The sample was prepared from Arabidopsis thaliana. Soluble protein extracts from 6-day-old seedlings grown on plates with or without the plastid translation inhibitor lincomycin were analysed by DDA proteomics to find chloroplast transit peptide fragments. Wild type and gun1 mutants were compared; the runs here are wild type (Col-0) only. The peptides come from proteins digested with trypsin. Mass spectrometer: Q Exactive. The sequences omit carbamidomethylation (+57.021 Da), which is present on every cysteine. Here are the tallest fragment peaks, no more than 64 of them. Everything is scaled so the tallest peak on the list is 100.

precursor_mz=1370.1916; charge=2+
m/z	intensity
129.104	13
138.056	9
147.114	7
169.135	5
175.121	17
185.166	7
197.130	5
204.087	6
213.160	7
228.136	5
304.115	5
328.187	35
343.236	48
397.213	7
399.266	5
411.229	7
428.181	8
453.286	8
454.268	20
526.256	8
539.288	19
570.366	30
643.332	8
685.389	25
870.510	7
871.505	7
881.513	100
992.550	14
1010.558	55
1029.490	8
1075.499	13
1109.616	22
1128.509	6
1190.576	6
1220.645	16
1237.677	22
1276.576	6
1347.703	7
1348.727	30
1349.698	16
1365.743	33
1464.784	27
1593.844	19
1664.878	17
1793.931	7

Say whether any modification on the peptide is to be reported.
No, there is none to report.

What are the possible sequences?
{"IVDVSESTDEAEVQQVEPVDVQPVK": "99%"}

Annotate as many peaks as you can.
147.114 y1, 343.236 y3, 570.366 y5, 685.389 y6, 881.513 y8, 1010.558 y9, 1109.616 y10, 1237.677 y11, 1365.743 y12, 1464.784 y13, 1593.844 y14, 1664.878 y15, 1793.931 y16, 213.160 b2, 328.187 b3, 643.332 b6, 1075.499 b10, 129.104 y1-H2O, 453.286 y4-H2O, 454.268 y4-NH3, 992.550 y9-H2O, 1220.645 y11-NH3, 1347.703 y12-H2O, 1348.727 y12-NH3, 1128.509 b11-H2O, 185.166 a2, 169.135 internal PV-CO, 197.130 internal PV, 228.136 internal VQ, 304.115 internal SES